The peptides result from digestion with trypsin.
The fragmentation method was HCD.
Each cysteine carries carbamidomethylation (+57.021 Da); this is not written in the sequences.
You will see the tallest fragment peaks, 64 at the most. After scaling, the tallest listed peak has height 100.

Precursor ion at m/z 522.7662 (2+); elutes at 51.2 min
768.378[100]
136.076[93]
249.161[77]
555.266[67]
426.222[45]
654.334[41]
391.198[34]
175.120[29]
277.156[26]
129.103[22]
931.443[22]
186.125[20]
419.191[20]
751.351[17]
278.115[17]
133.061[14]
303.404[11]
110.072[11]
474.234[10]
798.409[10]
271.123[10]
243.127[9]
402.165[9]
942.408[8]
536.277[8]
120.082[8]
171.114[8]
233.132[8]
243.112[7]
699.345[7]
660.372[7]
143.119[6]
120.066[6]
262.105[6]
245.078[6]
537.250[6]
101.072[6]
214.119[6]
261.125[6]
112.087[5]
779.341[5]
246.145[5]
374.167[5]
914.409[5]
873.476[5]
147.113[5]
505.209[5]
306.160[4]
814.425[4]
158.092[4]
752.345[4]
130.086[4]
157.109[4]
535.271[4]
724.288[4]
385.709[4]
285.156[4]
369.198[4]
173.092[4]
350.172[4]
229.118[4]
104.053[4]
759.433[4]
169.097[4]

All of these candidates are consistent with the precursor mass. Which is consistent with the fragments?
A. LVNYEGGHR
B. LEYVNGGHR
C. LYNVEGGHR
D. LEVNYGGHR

C. b and y ions matched to peaks: 5 for A, 4 for B, 9 for C and 4 for D.

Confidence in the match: 0.99
Peak annotations: y7 (768.378), Y immonium (136.076), a2 (249.161), y5 (555.266), y4 (426.222), y6 (654.334), b3 (391.198), y1 (175.120), b2 (277.156), y8 (931.443), NV-CO internal (186.125), y7-NH3 (751.351), YN internal (278.115), H immonium (110.072), y5-H2O (537.250), NV internal (214.119), R-NH3 immonium (112.087), y8-NH3 (914.409), y1-NH3 (158.092), y1-H2O (157.109), y3 (369.198), VE internal (229.118)